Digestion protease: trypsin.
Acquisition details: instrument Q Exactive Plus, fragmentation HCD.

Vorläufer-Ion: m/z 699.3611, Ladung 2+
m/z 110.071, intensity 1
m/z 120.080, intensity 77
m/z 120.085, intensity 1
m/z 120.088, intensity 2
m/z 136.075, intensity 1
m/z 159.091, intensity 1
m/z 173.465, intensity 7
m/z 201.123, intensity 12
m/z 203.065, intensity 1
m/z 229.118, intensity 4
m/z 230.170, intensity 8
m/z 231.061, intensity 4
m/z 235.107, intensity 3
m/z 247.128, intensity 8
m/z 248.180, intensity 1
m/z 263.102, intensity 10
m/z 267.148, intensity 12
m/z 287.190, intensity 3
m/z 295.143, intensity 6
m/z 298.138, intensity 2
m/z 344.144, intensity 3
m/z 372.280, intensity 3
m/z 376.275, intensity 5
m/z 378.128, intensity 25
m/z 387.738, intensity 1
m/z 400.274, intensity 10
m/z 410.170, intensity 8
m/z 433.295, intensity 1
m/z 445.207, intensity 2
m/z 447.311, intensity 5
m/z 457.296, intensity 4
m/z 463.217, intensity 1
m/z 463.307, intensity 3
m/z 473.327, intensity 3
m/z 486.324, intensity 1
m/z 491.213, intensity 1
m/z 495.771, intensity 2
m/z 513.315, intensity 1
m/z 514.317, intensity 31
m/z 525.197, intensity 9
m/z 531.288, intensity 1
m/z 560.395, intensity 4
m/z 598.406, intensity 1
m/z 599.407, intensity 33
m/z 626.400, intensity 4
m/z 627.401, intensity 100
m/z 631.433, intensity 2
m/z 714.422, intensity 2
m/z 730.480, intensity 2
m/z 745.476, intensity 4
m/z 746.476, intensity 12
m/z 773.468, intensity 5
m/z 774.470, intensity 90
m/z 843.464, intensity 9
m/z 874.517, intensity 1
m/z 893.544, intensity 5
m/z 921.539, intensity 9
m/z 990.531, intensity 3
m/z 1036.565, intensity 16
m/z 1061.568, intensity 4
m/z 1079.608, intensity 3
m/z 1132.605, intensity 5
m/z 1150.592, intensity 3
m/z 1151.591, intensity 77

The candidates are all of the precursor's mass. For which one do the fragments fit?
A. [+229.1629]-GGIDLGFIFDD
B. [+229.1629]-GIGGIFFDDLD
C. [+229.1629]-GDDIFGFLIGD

The answer is B.

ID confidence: very high, 99%
Fragment annotation:
b5 627.401
b6 774.470
b9 1151.591
imm F 120.080
a5 599.407
b4 514.317
FDD internal 378.128
b8 1036.565
FF-CO internal 267.148
a6 746.476
FD internal 263.102
b2 400.274
b7 921.539
FFDD internal 525.197
y2 247.128
FFD internal 410.170
intact tag 230.170
FF internal 295.143
a7 893.544
y2-H2O 229.118
b3 457.296
DD internal 231.061
a2 372.280
FD-CO internal 235.107
b1 287.190
y3-H2O 344.144
FDDL internal 491.213
a4 486.324
DD-CO internal 203.065